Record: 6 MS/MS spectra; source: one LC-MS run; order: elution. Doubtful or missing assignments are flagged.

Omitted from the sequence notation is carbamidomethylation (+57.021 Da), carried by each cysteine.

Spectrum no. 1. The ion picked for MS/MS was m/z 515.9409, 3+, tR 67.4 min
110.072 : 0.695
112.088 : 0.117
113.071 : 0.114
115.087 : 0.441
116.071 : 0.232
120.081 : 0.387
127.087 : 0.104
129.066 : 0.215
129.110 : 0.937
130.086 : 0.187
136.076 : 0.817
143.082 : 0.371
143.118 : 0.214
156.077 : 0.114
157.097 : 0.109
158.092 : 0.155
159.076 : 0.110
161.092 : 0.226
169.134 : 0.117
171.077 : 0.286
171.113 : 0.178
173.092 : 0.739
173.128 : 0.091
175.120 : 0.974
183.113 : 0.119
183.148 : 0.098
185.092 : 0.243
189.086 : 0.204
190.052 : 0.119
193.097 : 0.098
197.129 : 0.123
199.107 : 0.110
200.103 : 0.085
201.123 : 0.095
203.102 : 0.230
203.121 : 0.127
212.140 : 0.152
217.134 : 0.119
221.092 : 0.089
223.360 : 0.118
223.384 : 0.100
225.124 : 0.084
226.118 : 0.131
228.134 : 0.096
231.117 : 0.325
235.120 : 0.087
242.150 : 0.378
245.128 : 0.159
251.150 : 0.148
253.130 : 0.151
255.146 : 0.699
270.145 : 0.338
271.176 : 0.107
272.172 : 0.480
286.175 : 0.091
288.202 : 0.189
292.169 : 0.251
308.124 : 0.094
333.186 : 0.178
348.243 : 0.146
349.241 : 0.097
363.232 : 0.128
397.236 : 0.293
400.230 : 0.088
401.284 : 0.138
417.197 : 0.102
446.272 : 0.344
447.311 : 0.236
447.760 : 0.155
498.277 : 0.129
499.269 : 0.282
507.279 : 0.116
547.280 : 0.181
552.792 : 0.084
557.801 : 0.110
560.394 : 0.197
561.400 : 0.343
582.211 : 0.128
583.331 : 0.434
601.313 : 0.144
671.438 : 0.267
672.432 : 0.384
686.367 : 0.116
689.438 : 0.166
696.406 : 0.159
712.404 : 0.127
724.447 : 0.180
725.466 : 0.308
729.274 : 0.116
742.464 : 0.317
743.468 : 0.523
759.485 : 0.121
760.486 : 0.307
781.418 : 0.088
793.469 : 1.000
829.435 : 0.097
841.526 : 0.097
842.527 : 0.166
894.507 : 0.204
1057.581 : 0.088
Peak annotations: 175.120 (y1 +R), 333.186 (y3 +SA), 446.272 (y4 +L), 583.331 (y5 +H), 292.169 (y5 2+), 696.406 (y6 +L), 793.469 (y7 +P), 397.236 (y7 2+), 894.507 (y8 +T), 447.760 (y8 2+), 1057.581 (y9 +Y), 557.801 (y10 2+ +G), 601.313 (y11 2+ +S), 143.082 (b2 +AA), 158.092 (y1-NH3), 226.118 (b3-H2O), 115.087 (a2), 308.124 (internal-SGY), 110.072 (H immonium), 112.088 (R-NH3 immonium), 136.076 (Y immonium)
Best hit: AATTSGYTPLHLSAR (almost certain, 99%)
Modified residues: none; Share of listed intensity explained: 31%; Measured neutral mass: 1544.801 Da

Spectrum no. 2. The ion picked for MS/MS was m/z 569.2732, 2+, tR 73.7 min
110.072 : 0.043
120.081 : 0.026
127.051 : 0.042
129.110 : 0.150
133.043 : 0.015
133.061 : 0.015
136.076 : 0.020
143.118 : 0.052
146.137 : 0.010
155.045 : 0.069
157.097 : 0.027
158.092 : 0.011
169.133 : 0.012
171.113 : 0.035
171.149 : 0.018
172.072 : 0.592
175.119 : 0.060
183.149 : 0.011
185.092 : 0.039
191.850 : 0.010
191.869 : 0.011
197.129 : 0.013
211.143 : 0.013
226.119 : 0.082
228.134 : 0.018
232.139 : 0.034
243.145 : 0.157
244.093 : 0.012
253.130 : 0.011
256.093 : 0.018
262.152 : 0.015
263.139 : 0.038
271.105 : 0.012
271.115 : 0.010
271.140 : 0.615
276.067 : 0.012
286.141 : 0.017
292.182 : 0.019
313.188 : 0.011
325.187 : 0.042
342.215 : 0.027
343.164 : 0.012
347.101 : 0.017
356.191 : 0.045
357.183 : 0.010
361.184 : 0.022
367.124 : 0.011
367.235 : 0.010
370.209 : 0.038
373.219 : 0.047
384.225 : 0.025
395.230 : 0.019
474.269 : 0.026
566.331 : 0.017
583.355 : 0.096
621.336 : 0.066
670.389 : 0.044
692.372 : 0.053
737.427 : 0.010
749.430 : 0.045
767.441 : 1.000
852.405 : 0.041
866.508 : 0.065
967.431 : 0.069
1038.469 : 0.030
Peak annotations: 175.119 (y1 +R), 232.139 (y2 +G), 361.184 (y3 +E), 474.269 (y4 +L), 621.336 (y5 +F), 692.372 (y6 +A), 852.405 (y7 +C), 967.431 (y8 +D), 1038.469 (y9 +A), 171.113 (b2 +VA), 286.141 (b3 +D), 158.092 (y1-NH3), 143.118 (a2), 120.081 (F immonium), 133.043 (C(cam) immonium)
Best hit: VADCAFLEGR (highly likely, 90%)
Modified residues: only the fixed ones; Share of listed intensity explained: 13%; Measured neutral mass: 1136.532 Da

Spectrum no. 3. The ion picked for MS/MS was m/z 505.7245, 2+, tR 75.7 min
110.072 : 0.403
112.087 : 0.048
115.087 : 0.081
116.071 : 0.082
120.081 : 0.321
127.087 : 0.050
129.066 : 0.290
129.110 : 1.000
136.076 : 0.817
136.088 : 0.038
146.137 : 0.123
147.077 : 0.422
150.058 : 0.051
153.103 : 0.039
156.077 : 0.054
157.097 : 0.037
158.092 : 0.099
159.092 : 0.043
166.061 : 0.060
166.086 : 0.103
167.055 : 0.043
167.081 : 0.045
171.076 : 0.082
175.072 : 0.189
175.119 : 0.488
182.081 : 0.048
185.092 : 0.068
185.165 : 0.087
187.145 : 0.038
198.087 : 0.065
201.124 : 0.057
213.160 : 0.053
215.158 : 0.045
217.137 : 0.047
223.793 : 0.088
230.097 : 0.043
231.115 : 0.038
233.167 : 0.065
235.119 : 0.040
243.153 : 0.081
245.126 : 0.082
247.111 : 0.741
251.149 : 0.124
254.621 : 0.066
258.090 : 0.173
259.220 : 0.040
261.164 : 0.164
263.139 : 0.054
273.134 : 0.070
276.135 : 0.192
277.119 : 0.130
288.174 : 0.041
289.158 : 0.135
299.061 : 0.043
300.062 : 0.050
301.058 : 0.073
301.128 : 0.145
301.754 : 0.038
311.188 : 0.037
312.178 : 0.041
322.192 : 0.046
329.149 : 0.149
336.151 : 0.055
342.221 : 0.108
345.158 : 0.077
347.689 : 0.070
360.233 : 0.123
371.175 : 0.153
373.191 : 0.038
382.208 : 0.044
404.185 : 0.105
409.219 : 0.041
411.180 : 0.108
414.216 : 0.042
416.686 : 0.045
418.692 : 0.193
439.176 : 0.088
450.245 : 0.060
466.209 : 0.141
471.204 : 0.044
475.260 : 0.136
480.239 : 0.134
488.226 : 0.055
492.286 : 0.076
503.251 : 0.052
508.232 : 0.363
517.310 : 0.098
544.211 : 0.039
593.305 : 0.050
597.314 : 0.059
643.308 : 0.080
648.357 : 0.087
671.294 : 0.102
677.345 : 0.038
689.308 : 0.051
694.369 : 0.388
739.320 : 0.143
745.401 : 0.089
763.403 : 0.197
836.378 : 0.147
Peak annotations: 166.086 (y1 +F), 329.149 (y2 +Y), 466.209 (y3 +H), 739.320 (y5 +CI), 836.378 (y6 +P), 418.692 (y6 2+), 175.072 (b2 +SS), 147.077 (a2), 371.175 (internal-PCI), 411.180 (internal-CIH), 414.216 (internal-IHY), 508.232 (internal-PCIH), 671.294 (internal-PCIHY), 110.072 (H immonium), 120.081 (F immonium), 136.076 (Y immonium)
Best hit: SSPCIHYF (about even, 45%)
Measured neutral mass: 1009.434 Da

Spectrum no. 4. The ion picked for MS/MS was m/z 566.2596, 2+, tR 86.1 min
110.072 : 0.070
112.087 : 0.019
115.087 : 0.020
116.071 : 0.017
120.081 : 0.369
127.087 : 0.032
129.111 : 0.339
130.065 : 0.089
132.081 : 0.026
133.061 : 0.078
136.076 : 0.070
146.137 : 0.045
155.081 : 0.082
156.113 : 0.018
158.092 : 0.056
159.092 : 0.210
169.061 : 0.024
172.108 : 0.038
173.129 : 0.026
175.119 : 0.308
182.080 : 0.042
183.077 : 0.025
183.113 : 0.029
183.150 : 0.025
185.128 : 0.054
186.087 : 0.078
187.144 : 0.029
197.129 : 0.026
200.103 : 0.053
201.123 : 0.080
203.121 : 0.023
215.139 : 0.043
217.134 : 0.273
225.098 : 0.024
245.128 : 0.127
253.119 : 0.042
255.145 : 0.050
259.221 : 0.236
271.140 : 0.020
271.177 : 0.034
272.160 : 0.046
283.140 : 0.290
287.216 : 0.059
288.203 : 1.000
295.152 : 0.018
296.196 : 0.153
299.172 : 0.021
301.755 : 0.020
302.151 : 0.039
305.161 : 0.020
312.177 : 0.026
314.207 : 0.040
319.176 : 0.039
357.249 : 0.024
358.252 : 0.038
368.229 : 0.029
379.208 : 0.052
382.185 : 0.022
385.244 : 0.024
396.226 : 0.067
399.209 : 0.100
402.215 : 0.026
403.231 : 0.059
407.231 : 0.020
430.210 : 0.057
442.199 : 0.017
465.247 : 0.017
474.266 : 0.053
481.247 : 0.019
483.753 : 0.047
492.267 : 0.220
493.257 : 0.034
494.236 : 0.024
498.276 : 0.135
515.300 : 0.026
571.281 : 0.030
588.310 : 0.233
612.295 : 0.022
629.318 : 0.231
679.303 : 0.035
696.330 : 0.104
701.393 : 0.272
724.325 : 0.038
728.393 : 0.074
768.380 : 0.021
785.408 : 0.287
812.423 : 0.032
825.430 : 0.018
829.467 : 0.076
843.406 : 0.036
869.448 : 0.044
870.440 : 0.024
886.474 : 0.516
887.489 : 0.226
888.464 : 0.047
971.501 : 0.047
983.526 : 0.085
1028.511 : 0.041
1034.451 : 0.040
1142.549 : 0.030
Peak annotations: 175.119 (y1 +R), 379.208 (y3 +FG), 494.236 (y4 +D), 724.325 (y6 +TE), 1034.451 (y8 +FY), 245.128 (b2 +PF), 158.092 (y1-NH3), 217.134 (a2), 112.087 (R-NH3 immonium), 120.081 (F immonium), 136.076 (Y immonium)
Best hit: PFYTEDFGR (more likely than not, 75%)
Measured neutral mass: 1130.505 Da

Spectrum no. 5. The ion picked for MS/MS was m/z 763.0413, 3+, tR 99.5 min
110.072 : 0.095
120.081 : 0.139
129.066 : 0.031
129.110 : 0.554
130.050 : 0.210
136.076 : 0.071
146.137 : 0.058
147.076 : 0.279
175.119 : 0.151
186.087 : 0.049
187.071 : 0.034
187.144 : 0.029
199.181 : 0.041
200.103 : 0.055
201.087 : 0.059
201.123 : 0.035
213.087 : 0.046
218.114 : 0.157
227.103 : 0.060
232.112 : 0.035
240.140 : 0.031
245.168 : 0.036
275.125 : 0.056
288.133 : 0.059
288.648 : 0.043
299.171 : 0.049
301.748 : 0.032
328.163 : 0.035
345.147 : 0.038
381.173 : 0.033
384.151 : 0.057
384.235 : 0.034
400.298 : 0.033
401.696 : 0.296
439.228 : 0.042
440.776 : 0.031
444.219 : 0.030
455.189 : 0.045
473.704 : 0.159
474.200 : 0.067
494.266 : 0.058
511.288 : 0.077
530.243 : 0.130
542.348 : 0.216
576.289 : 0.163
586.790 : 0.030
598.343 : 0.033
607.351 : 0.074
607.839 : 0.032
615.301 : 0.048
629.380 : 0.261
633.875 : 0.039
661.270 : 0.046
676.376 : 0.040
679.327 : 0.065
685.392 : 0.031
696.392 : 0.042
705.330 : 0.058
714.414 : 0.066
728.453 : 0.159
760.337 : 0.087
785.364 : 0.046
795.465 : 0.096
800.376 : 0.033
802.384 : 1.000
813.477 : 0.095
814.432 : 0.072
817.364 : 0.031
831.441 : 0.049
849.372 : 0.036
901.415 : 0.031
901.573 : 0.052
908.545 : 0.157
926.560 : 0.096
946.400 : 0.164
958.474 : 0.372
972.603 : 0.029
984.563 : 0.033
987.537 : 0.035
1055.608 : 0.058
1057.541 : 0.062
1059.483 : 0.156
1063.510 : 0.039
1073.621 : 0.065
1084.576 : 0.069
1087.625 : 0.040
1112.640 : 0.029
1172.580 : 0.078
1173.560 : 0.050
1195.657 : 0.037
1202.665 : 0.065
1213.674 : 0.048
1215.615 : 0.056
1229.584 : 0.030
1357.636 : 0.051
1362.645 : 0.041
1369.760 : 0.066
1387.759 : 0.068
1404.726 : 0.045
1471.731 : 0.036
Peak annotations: 147.076 (y1 +Q), 218.114 (y2 +A), 275.125 (b2 +HH), 661.270 (b5 +QEE), 760.337 (b6 +V), 817.364 (b7 +G), 946.400 (b8 +E), 473.704 (b8 2+), 1059.483 (b9 +L), 530.243 (b9 2+), 1172.580 (b10 +L), 586.790 (b10 2+), 1229.584 (b11 +G), 615.301 (b11 2+), 1357.636 (b12 +Q), 679.327 (b12 2+), 129.066 (y1-H2O), 130.050 (y1-NH3), 200.103 (y2-H2O), 201.087 (y2-NH3), 328.163 (y3-H2O), 299.171 (internal-LGQ), 110.072 (H immonium)
Best hit: HHQEEVGELLGQIQGSGAAQAQ (almost certain, 99%)
Modified residues: none; Share of listed intensity explained: 24%; Measured neutral mass: 2286.102 Da

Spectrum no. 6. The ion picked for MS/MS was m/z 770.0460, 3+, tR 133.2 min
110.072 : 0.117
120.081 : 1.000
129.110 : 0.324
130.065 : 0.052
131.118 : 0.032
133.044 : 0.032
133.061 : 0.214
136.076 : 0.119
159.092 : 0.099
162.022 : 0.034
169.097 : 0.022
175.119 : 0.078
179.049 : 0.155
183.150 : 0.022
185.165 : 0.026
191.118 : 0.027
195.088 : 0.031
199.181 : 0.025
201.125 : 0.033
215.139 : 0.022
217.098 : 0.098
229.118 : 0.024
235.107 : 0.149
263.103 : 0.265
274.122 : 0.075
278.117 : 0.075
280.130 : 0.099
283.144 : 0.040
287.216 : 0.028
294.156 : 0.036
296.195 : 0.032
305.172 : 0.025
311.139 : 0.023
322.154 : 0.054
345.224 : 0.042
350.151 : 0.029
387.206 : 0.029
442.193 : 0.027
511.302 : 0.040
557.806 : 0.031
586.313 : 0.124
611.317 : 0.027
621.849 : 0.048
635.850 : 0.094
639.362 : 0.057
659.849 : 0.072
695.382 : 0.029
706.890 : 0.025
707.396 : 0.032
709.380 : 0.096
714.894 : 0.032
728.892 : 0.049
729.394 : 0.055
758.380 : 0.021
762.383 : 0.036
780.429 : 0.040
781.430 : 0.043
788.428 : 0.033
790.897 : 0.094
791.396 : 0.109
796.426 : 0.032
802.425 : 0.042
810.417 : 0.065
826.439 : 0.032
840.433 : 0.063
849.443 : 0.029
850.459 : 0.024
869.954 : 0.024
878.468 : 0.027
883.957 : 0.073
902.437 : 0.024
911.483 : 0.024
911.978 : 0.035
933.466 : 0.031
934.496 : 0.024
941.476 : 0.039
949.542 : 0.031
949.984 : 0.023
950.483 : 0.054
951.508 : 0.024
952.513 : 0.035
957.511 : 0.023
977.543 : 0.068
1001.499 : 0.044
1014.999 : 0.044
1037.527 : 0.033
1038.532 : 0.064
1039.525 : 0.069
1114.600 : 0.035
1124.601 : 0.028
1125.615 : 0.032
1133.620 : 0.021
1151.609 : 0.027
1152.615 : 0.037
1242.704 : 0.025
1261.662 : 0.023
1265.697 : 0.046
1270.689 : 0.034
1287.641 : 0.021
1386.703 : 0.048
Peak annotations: 133.061 (y1 +N), 280.130 (y2 +F), 949.984 (y16 2+), 263.103 (b2 +FD), 1287.641 (b11), 1386.703 (b12 +V), 762.383 (b13 2+ +H), 790.897 (b14 2+ +G), 840.433 (b15 2+ +V), 933.466 (b16 2+ +W), 1014.999 (b17 2+ +Y), 941.476 (y16-NH3 2+), 235.107 (a2), 294.156 (internal-VHG), 611.317 (internal-PDELR), 110.072 (H immonium), 120.081 (F immonium), 136.076 (Y immonium), 159.092 (W immonium), 791.396 (b14 2+ isotope)
Best hit: FDFPDELRPAVVHGVWYFN (almost certain, 99%)
Modified residues: none; Share of listed intensity explained: 42%; Measured neutral mass: 2307.116 Da

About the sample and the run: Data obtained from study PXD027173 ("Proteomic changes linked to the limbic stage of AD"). The sample comes from Homo sapiens. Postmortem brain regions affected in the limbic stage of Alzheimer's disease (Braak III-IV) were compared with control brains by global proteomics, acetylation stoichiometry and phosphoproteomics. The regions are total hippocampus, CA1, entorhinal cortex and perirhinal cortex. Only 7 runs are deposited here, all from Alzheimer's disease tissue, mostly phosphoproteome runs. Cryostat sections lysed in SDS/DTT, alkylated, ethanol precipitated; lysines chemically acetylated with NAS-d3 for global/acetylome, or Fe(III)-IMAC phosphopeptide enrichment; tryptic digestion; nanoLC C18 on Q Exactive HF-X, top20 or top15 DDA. Sample details: material: brain tissue, entorhinal cortex; clinical group: Alzheimer's disease (Braak stage III-IV); extract: NAS-d3 chemical acetylation, unenriched peptides (global proteome and acetylome). Proteins were subjected to digestion with trypsin. The method of fragmentation was HCD.